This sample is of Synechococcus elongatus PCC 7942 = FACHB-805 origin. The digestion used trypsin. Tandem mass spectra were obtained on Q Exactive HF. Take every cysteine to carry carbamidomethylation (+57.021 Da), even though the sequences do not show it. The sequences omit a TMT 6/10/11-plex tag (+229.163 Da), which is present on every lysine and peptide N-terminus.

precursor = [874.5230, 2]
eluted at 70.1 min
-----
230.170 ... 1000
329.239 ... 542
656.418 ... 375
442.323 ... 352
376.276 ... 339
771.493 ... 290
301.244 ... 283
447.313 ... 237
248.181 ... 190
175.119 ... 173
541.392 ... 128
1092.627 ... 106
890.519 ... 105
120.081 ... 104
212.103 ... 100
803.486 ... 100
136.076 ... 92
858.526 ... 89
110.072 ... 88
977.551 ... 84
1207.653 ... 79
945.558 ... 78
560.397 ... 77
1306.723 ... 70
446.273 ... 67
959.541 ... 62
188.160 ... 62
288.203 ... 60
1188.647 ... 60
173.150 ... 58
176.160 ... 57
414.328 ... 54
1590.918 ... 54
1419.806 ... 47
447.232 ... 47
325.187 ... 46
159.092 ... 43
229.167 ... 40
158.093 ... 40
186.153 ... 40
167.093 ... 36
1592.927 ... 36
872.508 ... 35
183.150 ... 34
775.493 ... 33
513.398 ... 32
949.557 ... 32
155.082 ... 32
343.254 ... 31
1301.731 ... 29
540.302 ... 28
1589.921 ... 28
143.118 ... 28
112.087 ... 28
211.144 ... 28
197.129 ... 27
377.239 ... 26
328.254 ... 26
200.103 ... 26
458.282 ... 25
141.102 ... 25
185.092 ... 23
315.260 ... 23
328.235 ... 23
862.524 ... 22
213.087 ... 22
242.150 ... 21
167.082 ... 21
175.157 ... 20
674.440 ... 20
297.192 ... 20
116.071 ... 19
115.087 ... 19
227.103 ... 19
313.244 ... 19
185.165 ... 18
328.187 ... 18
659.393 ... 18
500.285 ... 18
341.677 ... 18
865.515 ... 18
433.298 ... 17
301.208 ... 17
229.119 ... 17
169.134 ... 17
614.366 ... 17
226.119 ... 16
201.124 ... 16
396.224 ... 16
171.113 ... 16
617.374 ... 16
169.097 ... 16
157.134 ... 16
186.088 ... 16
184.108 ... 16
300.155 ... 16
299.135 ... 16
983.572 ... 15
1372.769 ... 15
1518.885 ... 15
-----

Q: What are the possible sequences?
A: VIVDFSSPNIAK
Estimated probability: 99%
Other contenders: none

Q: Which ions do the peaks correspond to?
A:
120.081,F immonium
167.082,int. SP-H2O
184.108,int. PN-CO
185.092,int. SP
212.103,int. PN
230.170,whole tag
299.135,int. SPN
301.244,a1
325.187,int. PNI
328.187,int. IVD
329.239,b1
376.276,y1
396.224,int. PNIA
414.328,a2
442.323,b2
447.313,y2
513.398,a3
541.392,b3
560.397,y3
656.418,b4
674.440,y4
771.493,y5
775.493,a5
803.486,b5
858.526,y6
862.524,a6
865.515,precursor-H2O 2+
872.508,b6-H2O
890.519,b6
945.558,y7
949.557,a7
959.541,b7-H2O
977.551,b7
1092.627,y8
1188.647,b9
1207.653,y9
1301.731,b10
1306.723,y10
1372.769,b11
1419.806,y11

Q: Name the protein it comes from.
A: Arginine--tRNA ligase (argS, Q8KPU9), residues 119 to 130; it is shared, with other genes numbering 1.

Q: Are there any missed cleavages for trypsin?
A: No missed cleavages.

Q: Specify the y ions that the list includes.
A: y1, y2, y3, y4, y5, y6, y7, y8, y9, y10 and y11.